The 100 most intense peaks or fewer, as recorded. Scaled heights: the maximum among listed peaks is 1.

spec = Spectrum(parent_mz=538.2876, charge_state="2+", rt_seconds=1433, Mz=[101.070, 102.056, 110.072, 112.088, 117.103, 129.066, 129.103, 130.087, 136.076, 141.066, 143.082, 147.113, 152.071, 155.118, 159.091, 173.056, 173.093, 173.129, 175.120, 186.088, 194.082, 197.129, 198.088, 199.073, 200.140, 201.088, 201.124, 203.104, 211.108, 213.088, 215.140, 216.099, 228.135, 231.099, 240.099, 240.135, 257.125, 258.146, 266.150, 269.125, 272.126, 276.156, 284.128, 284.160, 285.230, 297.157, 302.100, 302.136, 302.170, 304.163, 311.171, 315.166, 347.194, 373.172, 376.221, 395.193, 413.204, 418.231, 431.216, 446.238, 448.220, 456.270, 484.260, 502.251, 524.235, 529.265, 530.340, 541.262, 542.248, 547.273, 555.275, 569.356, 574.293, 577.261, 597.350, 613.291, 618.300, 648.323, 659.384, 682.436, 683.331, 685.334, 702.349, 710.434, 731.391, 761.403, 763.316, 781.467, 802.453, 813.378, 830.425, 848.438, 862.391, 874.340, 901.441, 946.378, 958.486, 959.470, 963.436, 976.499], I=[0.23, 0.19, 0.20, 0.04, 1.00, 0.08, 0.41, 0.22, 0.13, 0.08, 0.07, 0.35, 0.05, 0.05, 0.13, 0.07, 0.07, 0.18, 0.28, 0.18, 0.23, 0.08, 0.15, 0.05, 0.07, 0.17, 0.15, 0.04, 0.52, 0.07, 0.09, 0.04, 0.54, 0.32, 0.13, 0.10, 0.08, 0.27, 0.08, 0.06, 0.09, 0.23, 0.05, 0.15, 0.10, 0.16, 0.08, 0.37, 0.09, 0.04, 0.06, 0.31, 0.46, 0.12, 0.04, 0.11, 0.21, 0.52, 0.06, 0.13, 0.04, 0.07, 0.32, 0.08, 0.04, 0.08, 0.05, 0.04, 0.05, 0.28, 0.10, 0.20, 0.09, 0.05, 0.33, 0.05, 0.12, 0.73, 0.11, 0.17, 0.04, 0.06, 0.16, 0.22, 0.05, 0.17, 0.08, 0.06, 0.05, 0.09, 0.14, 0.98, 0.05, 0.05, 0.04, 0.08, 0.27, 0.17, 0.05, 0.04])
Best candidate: VQSITEAAEK 99%
Chemical formula: C45H78N12O18
Precursor mass error: +4.6 ppm
Backbone bonds with an ion: 9 of 9
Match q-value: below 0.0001
Peak annotations:
101.070  immonium Q
102.056  immonium E
129.103  y1-18
130.087  y1-17
147.113  y1
200.140  a2
211.108  b2-17
228.135  b2
258.146  y2-18
272.126  internal EAA
276.156  y2
284.128  internal TEA-18
284.160  internal SIT-18
297.157  b3-18
302.136  internal TEA
302.170  internal SIT
315.166  b3
347.194  y3
373.172  internal TEAA
418.231  y4
431.216  internal SITE
529.265  y5-18
547.273  y5
648.323  y6
761.403  y7
830.425  y8-18
848.438  y8
958.486  y9-18
959.470  y9-17
976.499  y9
Probable second peptide in the scan: RQQALLAQQQAAER/3 at m/z 537.63, with y1 175.120, y2 304.163, y4 446.238, y5 574.293, b5 597.350, b6 710.434, b7 781.467

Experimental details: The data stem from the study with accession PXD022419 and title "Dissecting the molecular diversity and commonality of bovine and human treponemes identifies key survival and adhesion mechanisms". Sample conditions: material: cell pellet. The enzyme used for digestion was trypsin. These spectra were measured on Q Exactive.